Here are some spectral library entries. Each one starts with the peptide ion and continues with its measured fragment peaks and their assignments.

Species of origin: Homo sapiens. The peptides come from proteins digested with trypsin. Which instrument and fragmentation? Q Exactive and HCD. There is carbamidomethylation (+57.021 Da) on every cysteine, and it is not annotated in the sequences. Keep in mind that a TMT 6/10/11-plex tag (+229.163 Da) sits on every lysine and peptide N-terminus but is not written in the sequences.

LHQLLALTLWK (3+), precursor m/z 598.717
120.081 2
132.081 1
141.102 1
157.134 2 LA-28 internal
159.092 7 W immonium
185.128 3 LA internal
187.144 7 LT-28 internal
197.129 4 LT-18 internal
214.155 1
215.139 2 LT internal
226.663 4
227.176 1 LL internal
230.170 20 cleaved tag
240.660 4 b2(2+)
248.181 2
249.173 17
266.125 2 HQ internal
268.165 3 ALT-18 internal
273.168 3 y2-17(2+)
281.186 2
286.176 2 ALT internal
290.692 13
304.188 4
304.689 100 b3(2+)
315.259 5 a1
338.721 5
343.254 11 b1
347.234 23
352.718 2 b4-17(2+)
359.249 1 y1-17
360.730 2
361.231 70 b4(2+)
375.273 2
376.276 37 y1
381.250 2
403.776 7
417.272 1
417.773 26 b5(2+)
452.319 5 a2
453.292 15 b6(2+)
473.329 4
479.310 2
480.313 38 b2
497.339 3
545.326 1 y2-17
551.352 3 b8-18(2+)
561.353 3
562.355 53 y2
571.365 1
580.378 3 a3
607.371 2
608.372 26 b3
675.439 16 y3
693.460 3 a4
720.456 1
721.456 18 b4
776.487 15 y4
806.548 2 a5
829.453 2
834.540 9 b5
889.571 4 y5
905.577 8 b6
960.607 4 y6
1101.696 2 b8-18
Posterior probability: 99%

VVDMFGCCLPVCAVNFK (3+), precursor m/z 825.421
120.081 48 F immonium
133.043 28 C(cam) immonium
139.050 5
169.134 29 PV-28 internal
178.065 6
196.072 7
197.129 15 PV internal
204.080 8 CA-28 internal
205.098 5 FG internal
218.060 5 GC internal
230.170 44 cleaved tag
232.075 12 CA internal
246.127 4
248.181 3
266.150 9
274.119 4
287.081 3
301.244 10 a1
329.165 3
329.239 18 b1
331.144 9 VCA internal
337.187 6
343.141 4
357.159 21 PVC internal
376.276 47 y1
400.201 3
411.225 13
428.197 15 PVCA internal
428.307 14 b2
439.736 16
474.247 3
499.270 3
508.758 4
523.345 36 y2
527.266 4 PVCAV internal
543.335 71 b3
620.361 7 y3-17
637.388 61 y3
646.381 4 a4
648.356 5
673.371 3
674.375 100 b4
736.457 31 y4
747.424 3
793.449 8 a5
807.494 20 y5
821.444 40 b5
878.466 33 b6
947.487 19
950.497 4 y6-17
967.525 26 y6
1010.501 11 a7
1016.511 6
1038.496 19 b7
1055.521 3
1066.592 5 y7
1107.518 34
1146.620 4 y8-17
1163.646 37 y8
1170.532 16 a8
1198.528 24 b8
1220.603 5
1283.616 7 a9
1311.611 14 b9
Posterior probability: 99%

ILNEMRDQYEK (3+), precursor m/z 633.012
120.081 8
136.076 18 Y immonium
159.092 4
161.141 3
173.150 9
175.119 7
176.160 3
186.153 9
188.160 4
222.157 3
230.170 100 cleaved tag
244.093 5 NE internal
248.181 33
271.123 3
315.259 15 a1
343.254 25 b1
376.276 42 y1
456.339 14 b2
477.323 3
487.307 6 y2-18
489.359 7
504.337 6
505.316 20 y2
515.306 4
551.300 9 b7(2+)
570.381 20 b3
575.337 8
599.807 25 y7(2+)
624.873 4
627.338 4 precursor-17(3+)
652.422 4
668.382 17 y3
671.430 11 a4
682.864 3
699.424 32 b4
714.434 4
748.386 4
761.379 6 b10(2+)
770.385 7
770.888 8
777.893 11 y10(2+)
779.413 9 y4-17
796.440 12 y4
830.464 6 b5
834.433 5
834.938 9
861.444 5
862.946 6
863.444 11
869.954 11
871.957 51
911.466 8 y5
947.474 4
969.545 3 b6-17
1044.481 7
1084.557 6 b7-17
1212.624 3 b8-17
1385.645 5
1400.657 6
1513.742 4
1570.770 5
1580.778 4
1581.770 6
1588.782 22
Posterior probability: 99%

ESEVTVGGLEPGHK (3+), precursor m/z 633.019
143.118 3
156.077 4
167.092 5 GH-28 internal
173.128 2
195.088 3 GH internal
214.119 2 VGG internal
228.134 7 GGL internal
230.170 40 cleaved tag
243.133 5 LE internal
248.166 2
248.180 2
257.170 67 y2(2+)
268.162 6
285.681 39 y3(2+)
290.674 6
292.141 3 PGH internal
310.151 3
313.244 2
325.202 7
331.217 4 a1
334.208 55 y4(2+)
359.213 14 b1
375.272 5
376.275 87 y1
379.200 15
388.205 10
389.723 21 y5-18(2+)
428.734 14
446.245 8 b2
466.250 6
489.359 8
510.284 6
512.295 2 y8(2+)
513.334 28 y2
544.365 2
547.292 9 a3
570.356 36 y3
575.287 53 b3
640.359 2
646.361 9 a4
649.396 2 y4-18
660.378 2
666.405 3
667.408 100 y4
674.355 50 b4
709.871 6
731.375 10
747.406 5 a5
757.392 42 b5-18
769.404 2
774.400 5
775.403 73 b5
778.441 10 y5-18
796.453 7 y5
846.478 6 a6
856.459 10 b6-18
874.470 19 b6
931.492 21 b7
988.514 64 b8
1023.575 6 y8
1073.603 5 a9
1101.597 12 b9
1230.636 12 b10
1758.321 2
Posterior probability: 99%

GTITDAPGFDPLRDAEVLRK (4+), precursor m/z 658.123
120.081 6 F immonium
155.081 6 PG internal
183.149 7
188.160 4
230.170 64 cleaved tag
248.181 32
287.192 5 b1
360.244 6 a2
372.768 25 y4(2+)
376.276 41 y1
377.239 4
388.239 20 b2
417.177 13 PGFD internal
470.288 8
472.808 27 y6(2+)
475.963 100 y10(3+)
482.273 8 DPLR internal
489.360 11
501.324 17 b3
515.351 8 y2-17
530.321 7 y7(2+)
534.812 22
586.413 48
599.860 4 y8-17(2+)
602.371 7 b4
609.344 4
614.686 6 y14(3+)
628.435 9 y3-17
628.678 5
634.382 4
634.878 11
638.365 24 y15(3+)
645.414 5
656.401 6 y9-17(2+)
682.353 13 PLRDAE internal
683.417 4
699.386 4 b5-18
704.927 30 y10-17(2+)
713.441 22 y10(2+)
717.399 87 b5
721.373 7
758.077 8
760.443 4 a6
768.928 5
778.416 4
781.420 4
782.425 11
782.927 16
788.435 27 b6
824.789 8
838.967 4
839.468 9
843.443 4 b14(2+)
864.487 5 y13-17(2+)
882.493 4
895.989 12
896.490 34
913.515 5
921.526 7 y14(2+)
943.487 4 b16(2+)
943.980 5
948.535 4 y15-17(2+)
957.545 7
1204.605 20 b10
Posterior probability: 99%

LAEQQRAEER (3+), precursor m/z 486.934
136.076 5
158.092 22 y1-17
159.134 7
175.119 89 y1
183.113 5
201.087 4
212.103 7
227.103 5
229.118 15
230.170 71 cleaved tag
240.098 5
248.181 39
251.114 5
292.671 5
304.161 62 y2
315.260 17 a1
343.254 27 b1
358.265 5
376.276 18
414.292 53 b2
429.301 5
433.203 7 y3
434.783 5
447.229 7
447.606 6
450.227 6
451.214 69
456.220 7
457.611 9
458.732 9 y7(2+)
473.246 100
478.279 9 b6(2+)
491.281 5
498.231 24
501.287 85
504.240 46 y4
507.283 5
515.337 14 a3
515.826 7
543.334 40 b3
560.360 9
564.321 37
578.319 25 b8(2+)
597.303 6
598.301 6
607.259 5
629.347 5
643.318 18 y5-17
651.331 23
651.835 44
671.391 24 b4
697.358 8
702.387 9
718.903 4
723.399 6
726.363 7
745.316 5
747.303 6
816.399 5
819.333 5
836.482 6
899.431 6 y7-17
1099.523 6
1128.547 6
Posterior probability: 99%